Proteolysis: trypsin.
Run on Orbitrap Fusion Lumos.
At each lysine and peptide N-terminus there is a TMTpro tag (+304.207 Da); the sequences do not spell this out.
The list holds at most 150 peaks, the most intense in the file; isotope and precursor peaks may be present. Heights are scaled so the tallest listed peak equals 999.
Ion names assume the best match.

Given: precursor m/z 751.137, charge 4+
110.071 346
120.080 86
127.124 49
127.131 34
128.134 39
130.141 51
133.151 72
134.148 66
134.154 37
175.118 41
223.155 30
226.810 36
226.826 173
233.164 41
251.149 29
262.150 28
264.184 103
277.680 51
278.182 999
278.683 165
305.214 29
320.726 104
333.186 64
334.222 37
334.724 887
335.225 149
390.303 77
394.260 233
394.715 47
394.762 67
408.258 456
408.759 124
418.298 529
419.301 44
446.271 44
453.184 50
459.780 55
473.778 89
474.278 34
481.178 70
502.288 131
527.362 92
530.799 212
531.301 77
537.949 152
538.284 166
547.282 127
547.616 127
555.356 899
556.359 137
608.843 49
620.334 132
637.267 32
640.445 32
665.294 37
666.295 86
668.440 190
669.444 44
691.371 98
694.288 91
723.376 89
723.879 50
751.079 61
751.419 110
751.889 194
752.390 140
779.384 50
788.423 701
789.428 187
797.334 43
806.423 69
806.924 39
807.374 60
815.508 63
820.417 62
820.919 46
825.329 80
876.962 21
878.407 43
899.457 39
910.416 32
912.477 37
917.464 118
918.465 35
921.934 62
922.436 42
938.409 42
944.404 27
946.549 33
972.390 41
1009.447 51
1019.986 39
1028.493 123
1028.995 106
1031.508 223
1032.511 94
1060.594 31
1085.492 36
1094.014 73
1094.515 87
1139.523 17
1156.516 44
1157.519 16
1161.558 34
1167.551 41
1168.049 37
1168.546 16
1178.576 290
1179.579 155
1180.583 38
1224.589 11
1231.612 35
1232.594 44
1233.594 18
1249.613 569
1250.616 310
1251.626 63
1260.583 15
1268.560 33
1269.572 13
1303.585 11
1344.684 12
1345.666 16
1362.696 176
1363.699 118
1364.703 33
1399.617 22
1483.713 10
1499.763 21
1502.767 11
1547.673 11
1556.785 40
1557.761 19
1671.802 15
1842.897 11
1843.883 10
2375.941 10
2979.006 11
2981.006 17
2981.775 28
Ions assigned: 175.118 -> y(1) +R, 262.150 -> y(2) +S, 333.186 -> y(3) +A, 446.271 -> y(4) +L, 620.334 -> y(6) +SS, 691.371 -> y(7) +A, 788.423 -> y(8) +P, 394.715 -> y(8)²⁺, 917.464 -> y(9) +E, 1031.508 -> y(10) +N, 1178.576 -> y(11) +F, 1249.613 -> y(12) +A, 1362.696 -> y(13) +I, 1499.763 -> y(14) +H, 1556.785 -> y(15) +G, 1671.802 -> y(16) +D, 921.934 -> y(18)²⁺ +GN, 1028.493 -> y(21)²⁺ +GGV, 1094.014 -> y(22)²⁺ +M, 1167.551 -> y(23)²⁺ +F, 418.298 -> b(1) +I, 555.356 -> b(2) +H, 278.182 -> b(2)²⁺, 668.440 -> b(3) +L, 334.724 -> b(3)²⁺, 815.508 -> b(4) +F, 408.258 -> b(4)²⁺, 946.549 -> b(5) +M, 473.778 -> b(5)²⁺, 502.288 -> b(6)²⁺ +G, 1060.594 -> b(7) +G, 530.799 -> b(7)²⁺, 608.843 -> b(9)²⁺ +VG, 723.376 -> b(11)²⁺ +ND, 1502.767 -> b(12) +G, 820.417 -> b(13)²⁺ +H, 547.282 -> b(13)³⁺, 876.962 -> b(14)²⁺ +I, 912.477 -> b(15)²⁺ +A, 899.457 -> y(9)-H2O, 1161.558 -> y(11)-NH3, 1231.612 -> y(12)-H2O, 1232.594 -> y(12)-NH3, 1344.684 -> y(13)-H2O, 1345.666 -> y(13)-NH3, 1019.986 -> y(21)-NH3²⁺, 1085.492 -> y(22)-NH3²⁺, 390.303 -> a(1), 527.362 -> a(2), 640.445 -> a(3), 223.155 -> int. HL-CO, 251.149 -> int. HL, 110.071 -> imm H, 120.080 -> imm F, 305.214 -> tag ion, 127.124 -> tag reporter, 127.131 -> tag reporter, 128.134 -> tag reporter, 130.141 -> tag reporter, 133.151 -> tag reporter, 134.148 -> tag reporter, 134.154 -> tag reporter, 278.683 -> b(2)²⁺ M+1, 335.225 -> b(3)²⁺ M+1, 408.759 -> b(4)²⁺ M+1, 419.301 -> b(1) M+1, 474.278 -> b(5)²⁺ M+1, 531.301 -> b(7)²⁺ M+1, 547.616 -> b(13)³⁺ M+1, 556.359 -> b(2) M+1, 669.444 -> b(3) M+1, 723.879 -> b(11)²⁺ M+1, 789.428 -> y(8) M+1, 820.919 -> b(13)²⁺ M+1, 918.465 -> y(9) M+1, 922.436 -> y(18)²⁺ M+1, 1028.995 -> y(21)²⁺ M+1, 1032.511 -> y(10) M+1, 1094.515 -> y(22)²⁺ M+1, 1168.049 -> y(23)²⁺ M+1, 1168.546 -> y(23)²⁺ M+2, 1179.579 -> y(11) M+1, 1180.583 -> y(11) M+2, 1233.594 -> y(12)-NH3 M+1, 1250.616 -> y(12) M+1, 1251.626 -> y(12) M+2, 1363.699 -> y(13) M+1, 1364.703 -> y(13) M+2
Rank 1: IHLFMGGVGNDGHIAFNEPASSLASR [very high]
Modified residues: only the fixed ones; Calculated monoisotopic mass: 3000.5201 Da; Intensity explained: 79%